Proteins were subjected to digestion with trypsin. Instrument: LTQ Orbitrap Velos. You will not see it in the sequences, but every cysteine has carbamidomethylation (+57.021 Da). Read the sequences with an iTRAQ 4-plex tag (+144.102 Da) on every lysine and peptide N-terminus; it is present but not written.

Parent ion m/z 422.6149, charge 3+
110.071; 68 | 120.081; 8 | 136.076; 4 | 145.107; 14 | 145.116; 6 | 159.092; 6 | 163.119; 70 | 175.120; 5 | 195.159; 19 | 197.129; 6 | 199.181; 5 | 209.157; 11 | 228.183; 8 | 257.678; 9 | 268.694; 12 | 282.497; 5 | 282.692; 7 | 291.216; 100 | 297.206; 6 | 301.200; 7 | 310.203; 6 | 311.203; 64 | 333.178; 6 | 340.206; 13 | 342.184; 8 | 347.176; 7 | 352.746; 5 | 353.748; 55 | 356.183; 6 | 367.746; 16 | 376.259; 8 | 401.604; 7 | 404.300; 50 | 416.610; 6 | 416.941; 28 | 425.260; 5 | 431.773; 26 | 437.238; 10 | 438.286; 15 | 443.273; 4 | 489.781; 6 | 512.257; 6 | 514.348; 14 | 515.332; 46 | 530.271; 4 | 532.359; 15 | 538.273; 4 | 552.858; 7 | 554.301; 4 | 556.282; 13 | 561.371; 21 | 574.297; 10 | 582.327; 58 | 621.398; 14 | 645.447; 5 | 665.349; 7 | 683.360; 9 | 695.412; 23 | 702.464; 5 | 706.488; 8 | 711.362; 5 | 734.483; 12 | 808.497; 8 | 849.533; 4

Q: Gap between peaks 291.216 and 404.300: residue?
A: Observed 113.084, residue mass 113.084, matched to leucine or isoleucine (L/I).

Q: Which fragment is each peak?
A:
mz,ion
291.22,y1
404.30,y2
532.36,y3
645.45,y4
702.46,y5
849.53,y6
209.16,b1 2+
282.69,b2 2+
621.40,b3
311.20,b3 2+
734.48,b4
367.75,b4 2+
431.77,b5 2+
514.35,y3-H2O
515.33,y3-NH3
706.49,a4
416.61,prec-H2O 3+
416.94,prec-NH3 3+
120.08,F immonium
145.11,intact tag

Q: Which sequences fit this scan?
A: KFGIQLK
ID confidence: 99%